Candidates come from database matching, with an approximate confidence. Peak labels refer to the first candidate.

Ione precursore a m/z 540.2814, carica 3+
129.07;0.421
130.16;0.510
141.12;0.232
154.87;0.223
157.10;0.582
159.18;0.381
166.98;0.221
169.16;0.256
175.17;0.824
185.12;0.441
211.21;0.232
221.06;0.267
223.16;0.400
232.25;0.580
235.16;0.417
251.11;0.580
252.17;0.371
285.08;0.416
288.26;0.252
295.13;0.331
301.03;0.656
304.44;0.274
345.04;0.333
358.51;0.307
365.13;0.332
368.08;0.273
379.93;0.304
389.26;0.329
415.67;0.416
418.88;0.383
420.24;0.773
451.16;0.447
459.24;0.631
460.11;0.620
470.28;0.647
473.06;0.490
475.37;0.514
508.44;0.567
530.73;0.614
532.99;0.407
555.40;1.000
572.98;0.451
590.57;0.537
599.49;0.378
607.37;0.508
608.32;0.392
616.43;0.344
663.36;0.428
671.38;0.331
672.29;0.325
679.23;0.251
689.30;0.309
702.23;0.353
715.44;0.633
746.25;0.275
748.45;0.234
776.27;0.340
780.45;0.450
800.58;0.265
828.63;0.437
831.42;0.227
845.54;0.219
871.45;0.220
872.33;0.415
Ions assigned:
y1: 175.17
y2: 232.25
y6: 702.23
y7^2+: 420.24
y9^2+: 532.99
y10^2+: 590.57
b4^2+: 221.06
b5: 555.40
b7: 780.45
b8^2+: 459.24
b2-H2O: 169.16
a2: 159.18
Candidates, best first:
1) VSRPDPQHLELDGR	99%
PTMs: none
Formula: C68H111N23O23
Monoisotopic mass: 1617.8223 Da
Precursor mass error: +0.0 ppm
Share of listed intensity explained: 24%
Backbone bonds with an ion: 6 of 13
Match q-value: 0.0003
Precursor neutral mass: 1617.822 Da
Order not shown by the fragments: V1-P4, P6-Q7, L9-D12

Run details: Origin (species): Mycolicibacterium smegmatis. Conditions of this sample: material: whole cells; medium: Middlebrook 7H9; time: mid-exponential phase (OD600 0.8); genotype: nagA deletion mutant. Digest: trypsin. Instrument for these spectra: Orbitrap Fusion. Fragments were measured at unit resolution, so match them within 0.5 m/z.